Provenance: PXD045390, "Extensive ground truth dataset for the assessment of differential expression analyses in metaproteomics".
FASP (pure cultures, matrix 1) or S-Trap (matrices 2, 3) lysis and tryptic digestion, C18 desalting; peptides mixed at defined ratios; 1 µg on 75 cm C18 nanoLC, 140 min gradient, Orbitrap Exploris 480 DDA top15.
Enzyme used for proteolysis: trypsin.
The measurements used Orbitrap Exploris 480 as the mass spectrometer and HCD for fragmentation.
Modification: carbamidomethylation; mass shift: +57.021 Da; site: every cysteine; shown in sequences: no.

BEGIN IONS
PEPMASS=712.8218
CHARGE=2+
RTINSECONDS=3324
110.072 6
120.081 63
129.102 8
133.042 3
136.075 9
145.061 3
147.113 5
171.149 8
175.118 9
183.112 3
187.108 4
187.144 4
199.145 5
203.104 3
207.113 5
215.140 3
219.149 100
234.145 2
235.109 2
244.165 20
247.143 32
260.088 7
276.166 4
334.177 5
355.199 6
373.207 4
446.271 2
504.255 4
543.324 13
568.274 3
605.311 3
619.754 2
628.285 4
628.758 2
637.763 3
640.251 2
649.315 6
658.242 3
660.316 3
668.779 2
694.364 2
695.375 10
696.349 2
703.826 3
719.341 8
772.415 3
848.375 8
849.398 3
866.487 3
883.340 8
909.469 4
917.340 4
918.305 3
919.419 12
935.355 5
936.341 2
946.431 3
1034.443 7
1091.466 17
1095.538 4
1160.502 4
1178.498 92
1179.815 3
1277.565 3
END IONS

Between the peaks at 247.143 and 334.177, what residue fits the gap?
A difference of 87.034 is observed; it matches serine (S), residue mass 87.032.

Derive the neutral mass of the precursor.
Neutral mass: 1423.629 Da; formula: (m/z − 1.00728) × 2.

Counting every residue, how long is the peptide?
It contains 13 residues.

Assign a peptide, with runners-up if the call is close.
FVSGDAENTMEPK [0.99]

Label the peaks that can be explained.
immonium F	120.081
y_1-H2O	129.102
int SG	145.061
y_1	147.113
int VS	187.108
a_2	219.149
y_2	244.165
b_2	247.143
int SGD	260.088
b_3	334.177
y_3-H2O	355.199
y_3	373.207
y_4	504.255
y_6	719.341
y_7	848.375
y_8	919.419
y_9	1034.443
y_10	1091.466
y_11-H2O	1160.502
y_11	1178.498
y_12	1277.565

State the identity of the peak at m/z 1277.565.
It is y_12 at m/z 1277.565: the last 12 residues (VSGDAENTMEPK), charge 1+.

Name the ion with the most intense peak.
The signal at m/z 219.149 corresponds to a_2, namely the first 2 residues (FV), charge 1+, minus CO.

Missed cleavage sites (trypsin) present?
No missed sites.